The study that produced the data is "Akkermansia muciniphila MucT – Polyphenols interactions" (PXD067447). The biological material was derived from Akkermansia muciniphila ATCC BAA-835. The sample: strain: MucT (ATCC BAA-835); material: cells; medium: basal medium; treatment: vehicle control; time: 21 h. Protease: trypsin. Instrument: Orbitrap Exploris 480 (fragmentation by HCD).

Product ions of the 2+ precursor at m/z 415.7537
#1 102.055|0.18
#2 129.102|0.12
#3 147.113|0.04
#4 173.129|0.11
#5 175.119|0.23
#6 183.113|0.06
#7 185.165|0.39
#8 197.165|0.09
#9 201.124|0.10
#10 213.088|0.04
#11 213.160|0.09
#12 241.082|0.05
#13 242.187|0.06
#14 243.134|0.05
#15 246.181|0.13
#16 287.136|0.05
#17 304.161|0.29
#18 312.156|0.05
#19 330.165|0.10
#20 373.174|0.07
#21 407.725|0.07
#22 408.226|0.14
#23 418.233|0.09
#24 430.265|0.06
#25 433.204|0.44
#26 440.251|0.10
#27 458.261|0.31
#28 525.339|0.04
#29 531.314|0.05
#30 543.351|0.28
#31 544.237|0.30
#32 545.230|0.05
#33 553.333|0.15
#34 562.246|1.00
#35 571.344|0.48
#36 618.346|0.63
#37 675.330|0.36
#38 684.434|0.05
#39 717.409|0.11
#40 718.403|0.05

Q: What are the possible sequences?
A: LVSIGDVK [99%]

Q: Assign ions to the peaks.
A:
- y1, 147.11
- y2, 246.18
- y4, 418.23
- y5, 531.31
- y6, 618.35
- y7, 717.41
- b2, 213.16
- y1-H2O, 129.10
- a2, 185.17
- int. SIGD, 373.17
Probably mixed in: KLSEILEEER [z=3] - y1 175.12, b2 242.19, y2 304.16, y3 433.20, b4 458.26, y4 562.25, b5 571.34, y5 675.33